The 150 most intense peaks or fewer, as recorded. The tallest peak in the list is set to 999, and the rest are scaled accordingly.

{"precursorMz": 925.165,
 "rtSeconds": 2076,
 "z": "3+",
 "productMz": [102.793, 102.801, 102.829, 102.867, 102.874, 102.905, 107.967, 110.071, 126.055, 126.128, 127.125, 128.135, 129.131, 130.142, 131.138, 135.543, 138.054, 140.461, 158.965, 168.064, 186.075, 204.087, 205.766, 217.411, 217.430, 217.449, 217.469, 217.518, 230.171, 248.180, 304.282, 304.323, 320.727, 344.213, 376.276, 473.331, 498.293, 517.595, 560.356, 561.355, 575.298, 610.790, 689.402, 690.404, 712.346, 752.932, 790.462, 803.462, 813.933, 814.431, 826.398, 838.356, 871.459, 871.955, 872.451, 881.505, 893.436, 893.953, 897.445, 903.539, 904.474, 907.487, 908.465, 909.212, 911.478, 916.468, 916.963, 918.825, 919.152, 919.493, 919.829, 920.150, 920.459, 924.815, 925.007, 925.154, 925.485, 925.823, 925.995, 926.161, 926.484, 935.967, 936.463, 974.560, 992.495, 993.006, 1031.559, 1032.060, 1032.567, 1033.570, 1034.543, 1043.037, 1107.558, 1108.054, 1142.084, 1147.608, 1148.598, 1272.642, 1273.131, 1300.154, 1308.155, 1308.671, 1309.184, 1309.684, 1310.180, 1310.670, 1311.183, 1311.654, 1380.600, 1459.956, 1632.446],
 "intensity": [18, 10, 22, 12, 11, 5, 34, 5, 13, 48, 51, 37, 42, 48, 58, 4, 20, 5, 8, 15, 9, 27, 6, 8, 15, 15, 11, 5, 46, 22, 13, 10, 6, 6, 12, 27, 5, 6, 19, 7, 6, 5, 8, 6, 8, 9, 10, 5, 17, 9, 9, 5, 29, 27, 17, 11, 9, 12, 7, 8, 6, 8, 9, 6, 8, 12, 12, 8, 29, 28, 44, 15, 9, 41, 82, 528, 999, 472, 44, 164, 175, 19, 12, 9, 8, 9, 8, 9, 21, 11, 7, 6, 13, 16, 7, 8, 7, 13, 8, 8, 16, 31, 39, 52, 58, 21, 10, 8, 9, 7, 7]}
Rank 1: (+229.16)-GGSGSHNWGTVK(+229.16)DELTESPK(+229.16) [0.99]
Mods: a TMT 6/10/11-plex tag on the N-terminus, a TMT 6/10/11-plex tag on K12 and a TMT 6/10/11-plex tag on K20; Formula: C112[13C]12H196N29[15N]3O39; Matched intensity: 20%; Measured neutral mass: 2772.473 Da; Order not shown by the fragments: G1-G2, S3-S5, G9-V11
Identified fragments:
immonium H 110.071
reporter 126.128
reporter 127.125
reporter 128.135
reporter 129.131
reporter 130.142
reporter 131.138
tag ion 230.171
b2 344.213
y1 376.276
y2 473.331
y3 560.356
y3 isotope 561.355
b5 575.298
y4 689.402
y4 isotope 690.404
b6 712.346
y9^2 752.932
y5 790.462
b12^2 813.933
b12^2 isotope 814.431
b7 826.398
b13^2 871.459
b13^2 isotope 871.955
b13^2 2nd isotope 872.451
y12^2 881.505
y6 903.539
parent-H2O^3 919.152
parent-H2O^3 isotope 919.493
parent-H2O^3 2nd isotope 919.829
b14^2 935.967
b14^2 isotope 936.463
y13^2 974.560
y14^2 1031.559
y14^2 isotope 1032.060
y7 1032.567
y7 isotope 1033.570
b16-NH3^2 1034.543
b16^2 1043.037
b17^2 1107.558
b17^2 isotope 1108.054
b18-H2O^2 1142.084
y8 1147.608

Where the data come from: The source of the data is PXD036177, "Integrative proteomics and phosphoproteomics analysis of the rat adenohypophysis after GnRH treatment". The biological source of the sample is Rattus norvegicus. Conditions of this sample: material: adenohypophysis; multiplexed conditions: negative control and GnRH (gonadorelin) treated. Digestion protease: trypsin. Precursors were fragmented using HCD; instrument: Q Exactive HF.